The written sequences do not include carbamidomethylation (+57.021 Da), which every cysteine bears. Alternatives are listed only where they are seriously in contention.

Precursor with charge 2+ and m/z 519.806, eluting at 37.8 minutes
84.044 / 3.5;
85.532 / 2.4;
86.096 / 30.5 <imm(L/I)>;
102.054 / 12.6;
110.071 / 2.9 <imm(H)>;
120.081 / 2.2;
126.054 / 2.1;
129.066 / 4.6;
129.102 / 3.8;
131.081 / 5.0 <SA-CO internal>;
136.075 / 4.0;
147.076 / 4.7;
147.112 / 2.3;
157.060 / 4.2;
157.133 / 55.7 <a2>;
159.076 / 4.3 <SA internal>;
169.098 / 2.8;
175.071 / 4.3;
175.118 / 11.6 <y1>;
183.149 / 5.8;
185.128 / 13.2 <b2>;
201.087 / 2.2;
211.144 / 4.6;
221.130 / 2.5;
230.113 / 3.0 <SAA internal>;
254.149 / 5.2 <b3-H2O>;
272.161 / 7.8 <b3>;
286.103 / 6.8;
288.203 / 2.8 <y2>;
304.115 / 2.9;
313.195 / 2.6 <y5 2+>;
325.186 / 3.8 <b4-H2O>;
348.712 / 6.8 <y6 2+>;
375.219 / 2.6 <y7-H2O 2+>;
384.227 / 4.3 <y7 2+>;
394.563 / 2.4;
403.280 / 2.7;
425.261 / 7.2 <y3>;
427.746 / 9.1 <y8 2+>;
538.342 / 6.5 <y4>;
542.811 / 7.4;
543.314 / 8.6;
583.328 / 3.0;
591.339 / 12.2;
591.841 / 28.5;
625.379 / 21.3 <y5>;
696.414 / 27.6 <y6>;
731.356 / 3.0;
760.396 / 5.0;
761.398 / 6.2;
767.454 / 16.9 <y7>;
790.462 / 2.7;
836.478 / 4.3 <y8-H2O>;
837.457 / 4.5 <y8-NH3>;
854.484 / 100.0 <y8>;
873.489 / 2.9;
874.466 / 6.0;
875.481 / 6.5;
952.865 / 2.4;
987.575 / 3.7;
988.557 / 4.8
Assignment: AISAASLHLR [99%]
Molecular formula: C45H79N15O13
Matched intensity: 66%
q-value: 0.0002
Protein: Pre-mRNA processing splicing factor PRP8 (PRP8, A0A125YYU2)
Position in protein: 2279-2288
Measured neutral mass: 1037.597 Da
Stretches of unproven order: A1-I2

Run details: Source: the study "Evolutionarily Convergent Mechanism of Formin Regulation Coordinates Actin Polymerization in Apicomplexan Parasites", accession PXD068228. The sample comes from Toxoplasma gondii ME49. Sample conditions: strain: ME49; extract: in-gel tryptic digest. Proteolysis was carried out with trypsin. Instrument used: Orbitrap Eclipse.